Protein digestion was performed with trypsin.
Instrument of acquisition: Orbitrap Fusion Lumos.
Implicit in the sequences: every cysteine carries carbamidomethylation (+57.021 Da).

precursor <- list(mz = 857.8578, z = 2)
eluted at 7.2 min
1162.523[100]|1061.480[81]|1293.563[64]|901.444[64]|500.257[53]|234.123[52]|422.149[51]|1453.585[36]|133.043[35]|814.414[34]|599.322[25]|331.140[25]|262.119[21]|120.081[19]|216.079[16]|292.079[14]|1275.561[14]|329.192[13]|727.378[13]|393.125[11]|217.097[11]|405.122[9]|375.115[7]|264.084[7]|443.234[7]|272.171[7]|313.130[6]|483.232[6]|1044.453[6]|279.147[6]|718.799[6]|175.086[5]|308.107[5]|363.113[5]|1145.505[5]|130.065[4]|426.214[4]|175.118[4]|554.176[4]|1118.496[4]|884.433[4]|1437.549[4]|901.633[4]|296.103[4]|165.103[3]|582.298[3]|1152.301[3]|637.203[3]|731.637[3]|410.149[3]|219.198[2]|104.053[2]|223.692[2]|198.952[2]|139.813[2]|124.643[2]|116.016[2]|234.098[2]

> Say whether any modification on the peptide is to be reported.
None to report.

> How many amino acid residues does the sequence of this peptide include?
Residues: 15.

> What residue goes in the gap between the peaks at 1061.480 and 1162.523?
Here the gap is 101.043, a match for threonine (T) with its residue mass of 101.048.

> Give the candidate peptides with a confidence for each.
NFCMTCSSQVGNGPR 99%

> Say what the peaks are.
m/z 104.053: M immonium
m/z 120.081: F immonium
m/z 133.043: C(cam) immonium
m/z 175.118: y1
m/z 234.123: a2
m/z 262.119: b2
m/z 264.084: int(CM-CO)
m/z 272.171: y2
m/z 292.079: int(CM)
m/z 308.107: int(FC)
m/z 329.192: y3
m/z 375.115: int(CMT-H2O)
m/z 393.125: int(CMT)
m/z 405.122: b3-NH3
m/z 422.149: b3
m/z 426.214: y4-NH3
m/z 443.234: y4
m/z 483.232: y5-NH3
m/z 500.257: y5
m/z 582.298: y6-NH3
m/z 599.322: y6
m/z 637.203: b5-NH3
m/z 727.378: y7
m/z 814.414: y8
m/z 901.444: y9
m/z 1044.453: y10-NH3
m/z 1061.480: y10
m/z 1145.505: y11-NH3
m/z 1162.523: y11
m/z 1275.561: y12-H2O
m/z 1293.563: y12
m/z 1453.585: y13

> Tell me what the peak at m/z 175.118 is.
For m/z 175.118, the assignment is y1: the last residue (R), charge 1+.

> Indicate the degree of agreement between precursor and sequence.
Calculated m/z 857.8583 implies an error of -0.6 ppm.